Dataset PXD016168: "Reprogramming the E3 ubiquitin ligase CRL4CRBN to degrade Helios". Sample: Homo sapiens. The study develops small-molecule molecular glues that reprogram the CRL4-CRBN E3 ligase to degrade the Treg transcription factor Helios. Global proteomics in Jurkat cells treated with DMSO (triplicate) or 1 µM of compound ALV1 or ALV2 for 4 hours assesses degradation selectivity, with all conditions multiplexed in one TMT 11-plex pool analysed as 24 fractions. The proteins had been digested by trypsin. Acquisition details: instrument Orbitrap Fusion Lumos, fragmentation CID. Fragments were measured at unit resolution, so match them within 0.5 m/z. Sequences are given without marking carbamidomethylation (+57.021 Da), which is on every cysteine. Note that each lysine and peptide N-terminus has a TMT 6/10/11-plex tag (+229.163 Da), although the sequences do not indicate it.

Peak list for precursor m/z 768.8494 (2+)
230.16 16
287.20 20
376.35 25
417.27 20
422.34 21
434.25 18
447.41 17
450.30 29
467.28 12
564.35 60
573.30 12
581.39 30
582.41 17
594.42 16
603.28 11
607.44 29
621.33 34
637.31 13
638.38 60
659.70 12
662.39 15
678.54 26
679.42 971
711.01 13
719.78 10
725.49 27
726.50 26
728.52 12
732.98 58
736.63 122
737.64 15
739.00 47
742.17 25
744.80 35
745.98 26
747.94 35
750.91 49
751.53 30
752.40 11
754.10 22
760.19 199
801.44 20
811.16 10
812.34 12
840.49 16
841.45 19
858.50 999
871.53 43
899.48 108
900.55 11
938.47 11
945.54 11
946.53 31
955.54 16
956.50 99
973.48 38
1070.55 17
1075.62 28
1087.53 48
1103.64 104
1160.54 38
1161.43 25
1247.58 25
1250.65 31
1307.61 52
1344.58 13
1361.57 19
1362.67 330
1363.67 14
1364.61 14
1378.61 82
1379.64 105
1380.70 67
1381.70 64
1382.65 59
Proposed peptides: {"GYNDGYGFGSDR": "high, 99%"}
Chemical formula: C64[13C]4H94N17[15N]O23
Monoisotopic mass: 1535.6844 Da
Intensity explained: 72%
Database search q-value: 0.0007
Marked peaks: 434.25 y4, 581.39 y5, 638.38 y6, 801.44 y7, 858.50 y8, 973.48 y9, 1087.53 y10, 1250.65 y11, 450.30 b2, 679.42 b4, 736.63 b5, 899.48 b6, 956.50 b7, 1103.64 b8, 1160.54 b9, 1247.58 b10, 1362.67 b11, 417.27 y4-NH3, 621.33 y6-NH3, 422.34 a2, 871.53 a6, 1075.62 a8, 760.19 precursor-H2O++, 737.64 b5 isotope, 900.55 b6 isotope, 1161.43 b9 isotope, 1363.67 b11 isotope